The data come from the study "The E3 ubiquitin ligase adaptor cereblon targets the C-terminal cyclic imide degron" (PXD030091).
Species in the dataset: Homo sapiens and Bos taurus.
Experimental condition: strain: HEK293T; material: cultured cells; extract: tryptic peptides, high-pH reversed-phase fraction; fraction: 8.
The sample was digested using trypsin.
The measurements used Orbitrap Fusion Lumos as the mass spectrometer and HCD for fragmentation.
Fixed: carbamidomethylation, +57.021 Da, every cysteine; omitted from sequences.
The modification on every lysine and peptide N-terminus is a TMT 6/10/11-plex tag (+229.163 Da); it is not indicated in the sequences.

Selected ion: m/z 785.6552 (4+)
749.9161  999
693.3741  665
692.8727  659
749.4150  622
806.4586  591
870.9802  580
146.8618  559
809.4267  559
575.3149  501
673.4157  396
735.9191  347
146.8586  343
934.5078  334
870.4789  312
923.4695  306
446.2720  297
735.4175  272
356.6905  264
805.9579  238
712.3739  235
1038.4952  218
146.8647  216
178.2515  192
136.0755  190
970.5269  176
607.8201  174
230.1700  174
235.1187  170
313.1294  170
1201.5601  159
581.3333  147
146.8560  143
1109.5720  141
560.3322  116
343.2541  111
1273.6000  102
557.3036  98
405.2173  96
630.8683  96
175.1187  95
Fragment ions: imm Y 136.0755, y1 175.1187, tag ion 230.1700, int PH 235.1187, b1 343.2541, y6++ 356.6905, y7++ 405.2173, y4 446.2720, y5-H2O 557.3036, y5 575.3149, b8++ 607.8201, b10++ 692.8727, b10++ M+1 693.3741, y6 712.3739, b11++ 749.4150, b11++ M+1 749.9161, b12++ 805.9579, y7 809.4267, b13++ 870.4789, b13++ M+1 870.9802, y8 923.4695, b14++ 934.5078, y9 1038.4952, y10 1201.5601
Ranked matches:
* LNQSQREELGLIEQAYDNPHEALSR (confidence 0.99)
Molecular formula: C131[13C]4H216N39[15N]O46
Precursor error: +0.6 ppm
Explained intensity: 67%
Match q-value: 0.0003